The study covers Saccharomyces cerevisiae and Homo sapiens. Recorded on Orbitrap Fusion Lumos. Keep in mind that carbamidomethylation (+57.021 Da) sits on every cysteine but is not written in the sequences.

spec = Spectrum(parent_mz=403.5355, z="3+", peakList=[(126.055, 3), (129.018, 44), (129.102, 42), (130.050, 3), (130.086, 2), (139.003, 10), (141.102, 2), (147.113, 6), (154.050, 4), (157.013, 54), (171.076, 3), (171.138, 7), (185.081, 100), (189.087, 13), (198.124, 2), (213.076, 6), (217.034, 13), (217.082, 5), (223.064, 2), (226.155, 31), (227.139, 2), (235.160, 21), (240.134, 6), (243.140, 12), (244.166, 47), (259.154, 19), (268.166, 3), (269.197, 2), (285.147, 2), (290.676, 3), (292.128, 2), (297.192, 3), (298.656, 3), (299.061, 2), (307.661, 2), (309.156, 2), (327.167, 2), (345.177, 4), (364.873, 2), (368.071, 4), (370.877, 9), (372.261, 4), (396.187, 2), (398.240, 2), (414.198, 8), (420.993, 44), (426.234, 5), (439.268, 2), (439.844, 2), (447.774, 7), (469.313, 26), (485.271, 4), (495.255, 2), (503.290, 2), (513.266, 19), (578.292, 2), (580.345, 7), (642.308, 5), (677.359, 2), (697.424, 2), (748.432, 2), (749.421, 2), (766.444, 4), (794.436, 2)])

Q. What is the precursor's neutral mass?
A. Applying (m/z − 1.00728) × 3 yields 1207.585 Da.

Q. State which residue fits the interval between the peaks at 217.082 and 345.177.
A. That is a gap of 128.095, so it matches lysine (K) (residue mass 128.095).

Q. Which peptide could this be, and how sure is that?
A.
  SEKS(ph)VEPKPK: 0.99

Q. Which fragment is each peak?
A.
- 244.166: y2
- 129.102: y1-H2O
- 226.155: y2-H2O
- 469.313: y4
- 235.160: y4(2+)
- 513.266: b5-H3PO4
- 189.087: a2
- 370.877: precursor-H3PO4(3+)
- 414.198: b4-H3PO4
- 447.774: y8-H3PO4(2+)
- 580.345: y5-H2O
- 147.113: y1
- 642.308: b6-H3PO4
- 217.082: b2
- 372.261: y3
- 766.444: y7-H3PO4
- 345.177: b3
- 290.676: y5-H2O(2+)
- 130.086: y1-NH3
- 227.139: y2-NH3
- 327.167: b3-H2O
- 697.424: y6

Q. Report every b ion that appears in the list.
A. b2 and b3.

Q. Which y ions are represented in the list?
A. y1, y2, y3, y4 and y6.